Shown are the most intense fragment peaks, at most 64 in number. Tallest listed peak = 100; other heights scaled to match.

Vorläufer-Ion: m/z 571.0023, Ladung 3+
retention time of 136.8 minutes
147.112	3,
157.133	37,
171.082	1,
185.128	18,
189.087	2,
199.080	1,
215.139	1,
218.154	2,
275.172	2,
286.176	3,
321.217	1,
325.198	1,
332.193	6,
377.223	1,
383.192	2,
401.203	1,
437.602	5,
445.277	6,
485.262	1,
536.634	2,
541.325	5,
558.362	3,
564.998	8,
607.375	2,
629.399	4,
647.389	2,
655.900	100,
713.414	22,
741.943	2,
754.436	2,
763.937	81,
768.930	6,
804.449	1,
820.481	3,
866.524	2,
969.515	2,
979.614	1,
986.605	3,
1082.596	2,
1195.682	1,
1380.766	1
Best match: ALTDPARPFLAILGGAK - confident, 99%
Modified residues: none
Elemental formula: C79H131N21O21
Precursor error: +1.3 ppm
What each peak is: 655.90 (y13^2), 763.94 (y15^2), 157.13 (a2), 713.41 (y14^2), 185.13 (b2), 565.00 (precursor-H2O^3), 332.19 (y4), 445.28 (y5), 629.40 (y7), 820.48 (y16^2), 147.11 (y1), 986.61 (y10), 558.36 (y6), 286.18 (b3), 647.39 (y13-NH3^2), 1082.60 (b10), 607.38 (y12^2), 969.52 (b9), 275.17 (y3), 383.19 (b4-H2O), 325.20 (internal PAR), 485.26 (b9^2), 401.20 (b4), 215.14 (internal LT)

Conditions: The material is from Heligmosomoides polygyrus bakeri. Conditions of this sample: material: excretory-secretory products; time: L4 stage (6 days post infection). Enzyme used for proteolysis: trypsin. Note that the instrument was LTQ Orbitrap Elite.